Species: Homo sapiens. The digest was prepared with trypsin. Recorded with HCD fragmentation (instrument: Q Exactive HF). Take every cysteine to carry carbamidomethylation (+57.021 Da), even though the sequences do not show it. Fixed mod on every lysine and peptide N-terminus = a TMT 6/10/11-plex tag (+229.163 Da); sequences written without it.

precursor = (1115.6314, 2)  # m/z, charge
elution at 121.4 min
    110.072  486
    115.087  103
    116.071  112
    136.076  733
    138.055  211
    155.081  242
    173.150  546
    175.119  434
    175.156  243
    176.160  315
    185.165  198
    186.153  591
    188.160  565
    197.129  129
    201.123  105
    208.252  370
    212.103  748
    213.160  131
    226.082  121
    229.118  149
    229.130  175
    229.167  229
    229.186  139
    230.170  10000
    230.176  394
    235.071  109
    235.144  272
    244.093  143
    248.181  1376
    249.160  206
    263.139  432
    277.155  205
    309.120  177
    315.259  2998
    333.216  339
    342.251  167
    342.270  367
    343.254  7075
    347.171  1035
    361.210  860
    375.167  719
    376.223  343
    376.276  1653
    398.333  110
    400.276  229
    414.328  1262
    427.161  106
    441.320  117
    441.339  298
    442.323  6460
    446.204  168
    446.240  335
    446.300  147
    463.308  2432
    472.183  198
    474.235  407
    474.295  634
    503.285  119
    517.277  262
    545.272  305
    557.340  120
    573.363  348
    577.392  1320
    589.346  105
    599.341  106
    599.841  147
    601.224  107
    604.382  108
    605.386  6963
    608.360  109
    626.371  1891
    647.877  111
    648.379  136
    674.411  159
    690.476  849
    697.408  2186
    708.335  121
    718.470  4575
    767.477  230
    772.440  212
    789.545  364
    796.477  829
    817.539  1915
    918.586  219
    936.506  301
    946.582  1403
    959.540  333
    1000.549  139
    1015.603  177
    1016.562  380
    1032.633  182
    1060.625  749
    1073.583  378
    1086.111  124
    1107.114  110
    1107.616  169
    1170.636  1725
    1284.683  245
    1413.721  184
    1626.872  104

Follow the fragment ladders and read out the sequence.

The uncharged mass of the precursor at m/z 1115.6314 (2+) is 2229.248 Da.

Start at 19.018 (water plus a proton) and follow the y series from the C-terminus:
y1 376.276: +357.258 = K(+229.16)
y2 463.308: +87.032 = S
y3 626.371: +163.063 = Y
y4 697.408: +71.037 = A
y5 796.477: +99.069 = V
y6 959.540: +163.063 = Y
y7 1016.562: +57.022 = G
y8 1073.583: +57.021 = G
y9 1170.636: +97.053 = P
y10 1284.683: +114.047 = N
y11 1413.721: +129.038 = E
The last y ion falls 816.53 short of MH+, which corresponds to residues left unassigned

Here is the b series, read from the N-terminus and starting from a proton (1.007):
b1 343.254: +342.247 = L/I with the terminal +229.16
b2 442.323: +99.069 = V
b3 605.386: +163.063 = Y
b4 718.470: +113.084 = L/I
b5 817.539: +99.069 = V
b6 946.582: +129.043 = E
b7 1060.625: +114.043 = N

The match is LVYLVENPGGYVAYSK (calculated mass 2229.245 Da). The steps do not tell L from I, so the letters chosen there are not shown by the ladders.

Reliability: 99%
Fragment annotation: cleaved tag at 230.170, b(1) at 343.254, b(3) at 605.386, b(2) at 442.323, b(4) at 718.470, a(1) at 315.259, y(2) at 463.308, y(4) at 697.408, b(5) at 817.539, y(3) at 626.371, y(9) at 1170.636, y(1) at 376.276, b(6) at 946.582, a(3) at 577.392, a(2) at 414.328, a(4) at 690.476, y(5) at 796.477, b(7) at 1060.625, internal-NP at 212.103, Y immonium at 136.076, internal-PGGY at 375.167, internal-VY at 263.139, internal-PGGYV at 474.235, y(7) at 1016.562, y(8) at 1073.583, a(5) at 789.545, internal-VYL at 376.223, y(6) at 959.540, internal-PGGYVA at 545.272, internal-VY-CO at 235.144, y(10) at 1284.683, internal-PG at 155.081, a(6) at 918.586, internal-YL-CO at 249.160, internal-YL at 277.155, internal-LV-CO at 185.165, y(11) at 1413.721, a(7) at 1032.633, p-NH3²⁺ 13C at 1107.616, internal-VE at 229.118, internal-EN at 244.093, internal-LV at 213.160, internal-EN-H2O at 226.082, p-NH3²⁺ at 1107.114, y(3)-H2O at 608.360, internal-VE-CO at 201.123